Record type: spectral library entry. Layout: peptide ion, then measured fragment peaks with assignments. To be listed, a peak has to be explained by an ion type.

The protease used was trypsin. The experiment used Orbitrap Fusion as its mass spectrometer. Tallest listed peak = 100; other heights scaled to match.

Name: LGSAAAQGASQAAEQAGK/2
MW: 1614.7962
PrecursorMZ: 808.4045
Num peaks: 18
200.103 14 AQ internal
204.133 14 y2
216.098 15 SQ internal
240.133 14 b3-H2O
258.145 15 b3
275.169 21 y3
287.134 45 ASQ internal
311.170 15 b4-H2O
329.183 18 b4
358.172 20 ASQA internal
382.208 21 b5-H2O
403.228 20 y4
603.304 24 y6
674.340 41 y7
889.438 46 y9
1017.492 100 y11
1128.516 50 y12-NH3
1216.582 50 y13
Confidence: very high

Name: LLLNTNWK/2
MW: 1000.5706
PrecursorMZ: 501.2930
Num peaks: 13
84.081 2 immonium K-NH3
86.097 100 immonium L/I
129.102 3 y1-H2O
147.113 3 y1
159.091 2 immonium W
199.180 38 a2
216.097 3 NT internal
227.175 13 b2
333.189 5 y2
548.280 2 y4
662.323 6 y5
757.391 2 y6-H2O
775.410 12 y6
Confidence: very high

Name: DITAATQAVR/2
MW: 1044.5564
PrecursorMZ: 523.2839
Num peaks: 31
74.060 12 immonium T
84.045 4 immonium Q-NH3
86.097 53 immonium L/I
88.040 5 a1
101.071 9 immonium Q
143.081 4 AA internal
143.117 6 AV-CO internal
145.097 15 TA-CO internal
155.081 2 TA-H2O internal
158.092 2 y1-NH3
171.112 2 AV internal
173.092 15 TA internal
175.119 16 y1
187.144 12 IT-CO internal
201.123 100 a2
215.138 7 IT internal
226.119 2 TAA-H2O internal
229.118 23 b2
244.128 5 TAA internal
274.185 2 y2
312.155 13 b3-H2O
330.164 7 b3
345.223 2 y3
383.192 2 b4-H2O
473.279 7 y4
574.331 18 y5
627.351 1 y6-H2O
645.365 27 y6
716.403 21 y7
799.431 2 y8-H2O
817.450 28 y8
Confidence: very high